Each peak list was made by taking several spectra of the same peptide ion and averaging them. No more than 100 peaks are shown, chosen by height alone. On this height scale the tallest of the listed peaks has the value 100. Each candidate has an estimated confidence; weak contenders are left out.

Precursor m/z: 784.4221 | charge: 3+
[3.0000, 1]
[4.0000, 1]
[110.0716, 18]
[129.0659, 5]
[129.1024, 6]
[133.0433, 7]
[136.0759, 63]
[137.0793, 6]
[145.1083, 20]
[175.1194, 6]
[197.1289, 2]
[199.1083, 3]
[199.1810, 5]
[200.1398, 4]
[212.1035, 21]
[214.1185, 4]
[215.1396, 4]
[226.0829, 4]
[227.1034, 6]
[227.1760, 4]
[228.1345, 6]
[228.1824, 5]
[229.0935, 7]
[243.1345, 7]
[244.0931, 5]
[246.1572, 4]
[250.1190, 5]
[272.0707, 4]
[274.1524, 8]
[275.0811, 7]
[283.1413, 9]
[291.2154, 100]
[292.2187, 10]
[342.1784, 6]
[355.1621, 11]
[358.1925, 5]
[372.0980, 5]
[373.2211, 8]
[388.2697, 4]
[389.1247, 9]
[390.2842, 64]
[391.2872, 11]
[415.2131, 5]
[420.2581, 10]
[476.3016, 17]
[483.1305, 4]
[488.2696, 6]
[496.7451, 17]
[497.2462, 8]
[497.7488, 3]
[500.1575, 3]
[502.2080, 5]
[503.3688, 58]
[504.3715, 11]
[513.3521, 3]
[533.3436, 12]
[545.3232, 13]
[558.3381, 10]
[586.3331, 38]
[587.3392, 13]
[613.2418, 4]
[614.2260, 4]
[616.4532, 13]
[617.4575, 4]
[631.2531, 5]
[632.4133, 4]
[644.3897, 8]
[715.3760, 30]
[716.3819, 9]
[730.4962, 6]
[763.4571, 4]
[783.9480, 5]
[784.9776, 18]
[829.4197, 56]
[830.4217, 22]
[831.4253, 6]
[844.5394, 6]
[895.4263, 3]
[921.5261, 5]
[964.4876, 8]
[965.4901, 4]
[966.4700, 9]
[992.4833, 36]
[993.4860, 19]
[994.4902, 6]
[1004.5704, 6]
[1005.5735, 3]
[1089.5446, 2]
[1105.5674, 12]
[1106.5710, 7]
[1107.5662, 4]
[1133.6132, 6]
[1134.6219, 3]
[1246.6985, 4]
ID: (itraq4)-EVNVENYLLEC(cam)NNIIVK(itraq4) (0.99)
Elemental formula: C98[13C]6H171N25[15N]2O32S | Calculated mass: 2350.2446 Da | Bond coverage: 15 of 16 | Stretches of unproven order: N3-V4
Assigned peaks: y1 = 291.22, y2 = 390.28, Y immonium = 136.08, y3 = 503.37, b6 = 829.42, b4 = 586.33, b7 = 992.48, b5 = 715.38, b6 isotope = 830.42, intact tag = 145.11, b7 isotope = 993.49, b4 isotope = 587.34, y4 = 616.45, b8 = 1105.57, y3 isotope = 504.37, y2 isotope = 391.29, y1 isotope = 292.22, a4 = 558.34, b5 isotope = 716.38, internal C(cam)NN = 389.12, b2 = 373.22, a7 = 964.49, b1 = 274.15, b8 isotope = 1106.57, internal C(cam)N = 275.08, internal NN = 229.09, C(cam) immonium = 133.04, internal LE = 243.13, y7 = 1004.57, b6 2nd isotope = 831.43, b7 2nd isotope = 994.49, y5 = 730.50, Y immonium isotope = 137.08, internal NNI = 342.18, y6 = 844.54, internal NI = 228.13, y8 = 1133.61, internal LL-CO = 199.18, internal EN = 244.09, internal C(cam)NNI = 502.21, internal NI-CO = 200.14, internal LE-CO = 215.14, internal LL = 227.18, internal EN-H2O = 226.08, a7 isotope = 965.49, internal VN = 214.12, b8 2nd isotope = 1107.57, y4 isotope = 617.46, a1 = 246.16, y9 = 1246.70, y8 isotope = 1134.62, y7 isotope = 1005.57

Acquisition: The sample under study is from Plasmodium falciparum. MS2 fragmentation method: HCD.